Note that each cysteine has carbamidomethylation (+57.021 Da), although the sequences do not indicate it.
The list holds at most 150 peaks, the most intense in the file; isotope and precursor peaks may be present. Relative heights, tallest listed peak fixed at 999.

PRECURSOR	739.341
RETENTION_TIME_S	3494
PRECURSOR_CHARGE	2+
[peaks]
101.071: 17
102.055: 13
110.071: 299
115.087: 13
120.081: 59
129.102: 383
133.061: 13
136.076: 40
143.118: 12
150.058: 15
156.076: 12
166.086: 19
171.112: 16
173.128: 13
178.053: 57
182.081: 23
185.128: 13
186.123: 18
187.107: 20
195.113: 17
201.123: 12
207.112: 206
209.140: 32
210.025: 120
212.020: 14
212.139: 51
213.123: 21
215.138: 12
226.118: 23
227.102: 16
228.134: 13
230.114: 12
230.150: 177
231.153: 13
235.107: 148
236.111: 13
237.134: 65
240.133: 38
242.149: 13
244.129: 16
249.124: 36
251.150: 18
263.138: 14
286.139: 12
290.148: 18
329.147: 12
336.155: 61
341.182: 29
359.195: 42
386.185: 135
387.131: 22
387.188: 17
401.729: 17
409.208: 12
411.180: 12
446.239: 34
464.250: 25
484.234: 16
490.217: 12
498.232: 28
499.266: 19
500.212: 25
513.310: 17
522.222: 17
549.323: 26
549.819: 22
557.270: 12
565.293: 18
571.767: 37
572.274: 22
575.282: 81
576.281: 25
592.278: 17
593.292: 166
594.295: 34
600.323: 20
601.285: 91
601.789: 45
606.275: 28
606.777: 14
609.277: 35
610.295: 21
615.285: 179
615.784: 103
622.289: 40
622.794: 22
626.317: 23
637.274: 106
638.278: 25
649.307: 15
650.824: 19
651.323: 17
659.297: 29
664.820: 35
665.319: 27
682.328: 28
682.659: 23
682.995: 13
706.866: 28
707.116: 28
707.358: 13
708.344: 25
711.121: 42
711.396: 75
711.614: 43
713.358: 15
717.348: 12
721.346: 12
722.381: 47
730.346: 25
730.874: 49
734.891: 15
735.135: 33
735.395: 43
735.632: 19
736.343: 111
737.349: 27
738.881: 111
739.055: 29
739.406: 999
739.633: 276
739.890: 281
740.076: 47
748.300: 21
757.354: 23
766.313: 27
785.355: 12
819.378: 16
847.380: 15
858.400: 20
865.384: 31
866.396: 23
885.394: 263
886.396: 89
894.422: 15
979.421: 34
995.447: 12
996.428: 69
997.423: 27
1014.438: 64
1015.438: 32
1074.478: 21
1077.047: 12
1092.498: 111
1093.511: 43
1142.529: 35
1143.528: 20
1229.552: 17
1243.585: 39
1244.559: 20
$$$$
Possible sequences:
#1 SFTKEPECIHVM | 0.99
Modifications: only the fixed ones | Elemental formula: C64H100N16O20S2 | Intensity explained: 46% | Source protein: Heat shock 70 kDa protein 12A (HSPA12A, O43301) | Protein positions: 73-84 | Protein's organism: Homo sapiens | Neutral mass: 1476.667 Da | Cleavage: one end was not made by the enzyme
Marked peaks:
102.055 → imm(E)
110.071 → imm(H)
120.081 → imm(F)
150.058 → y1
207.112 → a2
209.140 → internal HV-CO
212.139 → internal TK-H2O
227.102 → internal EP
230.150 → internal TK
231.153 → internal TK+i
235.107 → b2
236.111 → b2+i
237.134 → internal HV
249.124 → y2
251.150 → internal IH
336.155 → b3
386.185 → y3
387.131 → internal PEC
387.188 → y3+i
411.180 → internal CIH
446.239 → b4-H2O
464.250 → b4
490.217 → b8²⁺
499.266 → y4
565.293 → a5
571.767 → y9²⁺
575.282 → b5-H2O
576.281 → b5-H2O+i
593.292 → b5
594.295 → b5+i
606.275 → b10-H2O²⁺
606.777 → b10-H2O²⁺+i
615.285 → b10²⁺
615.784 → b10²⁺+i
622.289 → y10²⁺
622.794 → y10²⁺+i
637.274 → internal PECIH
638.278 → internal PECIH+i
659.297 → y5
664.820 → b11²⁺
665.319 → b11²⁺+i
730.346 → precursor-H2O²⁺
736.343 → internal PECIHV
737.349 → internal PECIHV+i
819.378 → b7
885.394 → y7
886.396 → y7+i
979.421 → b8
996.428 → y8-H2O
997.423 → y8-H2O+i
1014.438 → y8
1015.438 → y8+i
1074.478 → b9-H2O
1092.498 → b9
1093.511 → b9+i
1142.529 → y9
1143.528 → y9+i
1229.552 → b10
1243.585 → y10

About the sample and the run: Organism(s): Homo sapiens. The sample: material: prefrontal cortex, sarkosyl-insoluble filament extract; clinical group: FTLD-TDP type C; extract: sarkosyl-insoluble, chymotrypsin digest; fraction: 3. Cleavage enzyme: chymotrypsin. Note that the data were acquired on Q Exactive Plus with HCD fragmentation.